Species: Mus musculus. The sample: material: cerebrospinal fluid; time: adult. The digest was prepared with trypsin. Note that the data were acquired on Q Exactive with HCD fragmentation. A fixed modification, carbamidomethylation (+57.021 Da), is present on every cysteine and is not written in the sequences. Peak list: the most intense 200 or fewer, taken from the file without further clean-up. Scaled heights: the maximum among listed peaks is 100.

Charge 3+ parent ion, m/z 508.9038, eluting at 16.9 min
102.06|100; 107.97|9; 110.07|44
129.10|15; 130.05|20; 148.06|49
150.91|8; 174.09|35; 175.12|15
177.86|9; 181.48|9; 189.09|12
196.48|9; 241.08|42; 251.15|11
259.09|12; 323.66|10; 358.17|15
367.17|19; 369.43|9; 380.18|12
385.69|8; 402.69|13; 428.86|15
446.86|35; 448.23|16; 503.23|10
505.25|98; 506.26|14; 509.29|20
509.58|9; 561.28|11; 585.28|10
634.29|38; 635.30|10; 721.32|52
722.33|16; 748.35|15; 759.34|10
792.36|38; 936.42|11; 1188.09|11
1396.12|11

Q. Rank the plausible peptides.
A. NSHLHGSASEGSWR
How sure: secure, 99%
Not ruled out: none

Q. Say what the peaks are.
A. 175.12 -> y1 +R | 448.23 -> y3 +SW | 505.25 -> y4 +G | 634.29 -> y5 +E | 721.32 -> y6 +S | 792.36 -> y7 +A | 936.42 -> y9 +GS | 323.66 -> b6²⁺ | 367.17 -> b7²⁺ +S | 402.69 -> b8²⁺ +A | 585.28 -> y11-NH3²⁺ | 358.17 -> b7-H2O²⁺ | 174.09 -> a2 | 503.23 -> precursor-NH3³⁺ | 251.15 -> int. HL | 102.06 -> imm E | 110.07 -> imm H | 506.26 -> y4 13C | 722.33 -> y6 13C

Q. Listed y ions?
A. y1, y3, y4, y5, y6, y7 and y9.

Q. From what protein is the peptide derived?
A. ADAM metallopeptidase with thrombospondin type 1 motif 3 (Adamts3, E9Q287), residues 125 to 138.

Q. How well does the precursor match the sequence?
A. Computed m/z 508.9028, giving +2.0 ppm error.

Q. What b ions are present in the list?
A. b6, b7 and b8.